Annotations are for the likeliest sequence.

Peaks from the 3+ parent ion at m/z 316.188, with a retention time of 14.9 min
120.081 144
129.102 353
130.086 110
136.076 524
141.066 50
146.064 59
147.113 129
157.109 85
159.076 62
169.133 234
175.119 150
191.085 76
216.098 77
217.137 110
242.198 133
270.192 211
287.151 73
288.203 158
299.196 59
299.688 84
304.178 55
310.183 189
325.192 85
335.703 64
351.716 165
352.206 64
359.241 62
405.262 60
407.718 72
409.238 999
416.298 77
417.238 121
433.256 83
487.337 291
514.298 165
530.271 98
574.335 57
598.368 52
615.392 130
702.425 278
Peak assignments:
m/z 147.113: y(1)
m/z 416.298: y(3)
m/z 487.337: y(4)
m/z 615.392: y(5)
m/z 702.425: y(6)
m/z 351.716: y(6)++
m/z 417.238: y(7)++
m/z 129.102: y(1)-H2O
m/z 130.086: y(1)-NH3
m/z 598.368: y(5)-NH3
m/z 299.688: y(5)-NH3++
m/z 217.137: a(2)
m/z 310.183: prec-H2O+++
Call: LMSQALRK
Estimated confidence: 99%
PTMs: none
Molecular formula: C40H75N13O11S
Calculated mass: 945.5430 Da
Share of listed intensity explained: 35%
Backbone bonds with an ion: 6 of 7
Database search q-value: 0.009
Measured neutral mass: 945.542 Da

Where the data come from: Protein digestion was performed with trypsin. MS/MS on Q Exactive HF, fragmentation by HCD.